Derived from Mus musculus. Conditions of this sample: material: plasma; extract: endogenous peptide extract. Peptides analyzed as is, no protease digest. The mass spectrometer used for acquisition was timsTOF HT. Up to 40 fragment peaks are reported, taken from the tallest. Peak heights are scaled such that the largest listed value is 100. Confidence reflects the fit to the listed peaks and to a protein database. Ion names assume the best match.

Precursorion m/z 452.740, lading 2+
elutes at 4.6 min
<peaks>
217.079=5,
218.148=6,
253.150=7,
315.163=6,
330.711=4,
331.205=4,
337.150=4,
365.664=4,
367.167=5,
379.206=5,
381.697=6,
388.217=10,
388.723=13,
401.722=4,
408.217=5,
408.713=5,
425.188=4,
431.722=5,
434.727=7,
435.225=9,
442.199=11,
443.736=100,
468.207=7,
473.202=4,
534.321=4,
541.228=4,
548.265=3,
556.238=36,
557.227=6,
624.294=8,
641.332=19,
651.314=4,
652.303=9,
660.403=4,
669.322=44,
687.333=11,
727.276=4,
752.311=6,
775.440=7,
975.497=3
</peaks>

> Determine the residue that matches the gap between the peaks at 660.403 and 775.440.
Taking the difference yields 115.037, in agreement with aspartate (D), residue mass 115.027.

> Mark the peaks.
218.148 y2 | 660.403 y6 | 330.711 y6++ | 775.440 y7 | 388.217 y7++ | 687.333 b6 | 408.217 b7++ | 442.199 b4-H2O | 556.238 b5-H2O | 557.227 b5-NH3 | 669.322 b6-H2O | 217.079 a2 | 443.736 parent-H2O++

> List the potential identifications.
EDKSNIKA
Probability correct: 95%
Other possibilities: none in contention

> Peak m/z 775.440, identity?
m/z 775.440 is identified as y7, representing the last 7 residues (DKSNIKA), charge 1+.